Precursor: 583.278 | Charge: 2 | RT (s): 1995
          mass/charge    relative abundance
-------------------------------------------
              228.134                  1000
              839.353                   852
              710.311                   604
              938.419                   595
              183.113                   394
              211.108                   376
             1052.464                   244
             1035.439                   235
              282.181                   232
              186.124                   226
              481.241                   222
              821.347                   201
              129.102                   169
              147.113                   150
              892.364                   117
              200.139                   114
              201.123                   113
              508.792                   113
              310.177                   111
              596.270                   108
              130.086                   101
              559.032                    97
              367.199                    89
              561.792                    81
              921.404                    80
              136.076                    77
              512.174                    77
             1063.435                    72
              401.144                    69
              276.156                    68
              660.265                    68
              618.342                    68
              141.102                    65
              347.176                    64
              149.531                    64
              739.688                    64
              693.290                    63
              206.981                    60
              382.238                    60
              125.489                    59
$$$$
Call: LNVENDNGYK (prob. 99%)
Elemental formula: C49H76N14O19
Monoisotopic mass: 1164.5411 Da
Bond coverage: 9 of 9
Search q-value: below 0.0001
Source protein: Protein split ends isoform X1 (LOC113492996, A0A7E5VE49)
Protein's organism: Trichoplusia ni
Peak identities: y(1)-H2O 129.10, y(1)-NH3 130.09, Y immonium 136.08, y(1) 147.11, a(2) 200.14, b(2)-NH3 211.11, b(2) 228.13, y(2) 310.18, y(3) 367.20, internal-NDNG 401.14, y(4) 481.24, y(5) 596.27, y(6)-NH3 693.29, y(6) 710.31, y(7)-H2O 821.35, y(7) 839.35, y(8)-NH3 921.40, y(8) 938.42, y(9)-NH3 1035.44, y(9) 1052.46

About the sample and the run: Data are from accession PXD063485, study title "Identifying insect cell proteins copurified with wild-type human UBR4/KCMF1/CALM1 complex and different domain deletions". The sample was obtained from Trichoplusia ni. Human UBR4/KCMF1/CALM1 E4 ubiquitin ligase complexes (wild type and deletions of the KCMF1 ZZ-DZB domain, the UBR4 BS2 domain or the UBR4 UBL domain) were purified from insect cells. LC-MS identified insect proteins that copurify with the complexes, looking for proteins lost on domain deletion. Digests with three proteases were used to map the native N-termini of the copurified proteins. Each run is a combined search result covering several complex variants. Recorded for this sample: strain: High Five cells; material: purified recombinant human UBR4/KCMF1/CALM1 complex with copurified insect proteins; extract: HisTrap affinity and size-exclusion purification. Digested with trypsin. These are HCD spectra acquired on Orbitrap Exploris 480.